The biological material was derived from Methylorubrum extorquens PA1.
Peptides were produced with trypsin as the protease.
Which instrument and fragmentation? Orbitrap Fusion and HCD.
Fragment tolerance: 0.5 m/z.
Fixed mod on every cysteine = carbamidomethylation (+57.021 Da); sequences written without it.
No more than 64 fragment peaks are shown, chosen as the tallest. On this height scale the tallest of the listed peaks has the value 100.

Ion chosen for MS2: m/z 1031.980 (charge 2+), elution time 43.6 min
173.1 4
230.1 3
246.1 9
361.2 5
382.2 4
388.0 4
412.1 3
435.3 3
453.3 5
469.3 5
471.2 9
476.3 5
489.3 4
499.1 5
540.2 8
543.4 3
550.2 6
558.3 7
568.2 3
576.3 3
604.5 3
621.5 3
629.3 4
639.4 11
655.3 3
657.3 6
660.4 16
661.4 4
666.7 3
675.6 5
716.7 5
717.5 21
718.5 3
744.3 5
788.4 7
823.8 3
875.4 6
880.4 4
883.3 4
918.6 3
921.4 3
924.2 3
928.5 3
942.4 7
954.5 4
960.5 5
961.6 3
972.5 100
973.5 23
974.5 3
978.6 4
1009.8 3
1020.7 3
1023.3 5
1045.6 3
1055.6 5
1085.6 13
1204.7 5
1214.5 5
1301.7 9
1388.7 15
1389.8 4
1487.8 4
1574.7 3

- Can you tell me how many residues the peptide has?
  A total of 22 residues.

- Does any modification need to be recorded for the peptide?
  No, none to report.

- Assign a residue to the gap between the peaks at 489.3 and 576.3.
  The gap comes to 87.0. The residue that fits is serine (S), residue mass 87.0.

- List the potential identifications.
  TAASSASVSSEIPSAGPSDDAR
Est. probability: 99%
Runners-up: none found

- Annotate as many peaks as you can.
  y10+ = 972.5; y10+ iso1 = 973.5; y7+ = 717.5; y6+ = 660.4; y14+ = 1388.7; y11+ = 1085.6; y2+ = 246.1; b6-H2O+ = 471.2; y13+ = 1301.7; b7-H2O+ = 558.3; y8+ = 788.4; b8-H2O+ = 657.3; y9+ = 875.4; b11-H2O+ = 960.5; y3+ = 361.2; y12+ = 1214.5; y4+ = 476.3; y14+ iso1 = 1389.8; y15+ = 1487.8; b6+ = 489.3; y10-H2O+ = 954.5; b2+ = 173.1; b11+ = 978.6; y6+ iso1 = 661.4; b7+ = 576.3; b11-H2O+ iso1 = 961.6; y7+ iso1 = 718.5; y11++ = 543.4; y16+ = 1574.7

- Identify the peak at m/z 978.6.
  The signal at m/z 978.6 is annotated b11+: the first 11 residues (TAASSASVSSE), charge 1+.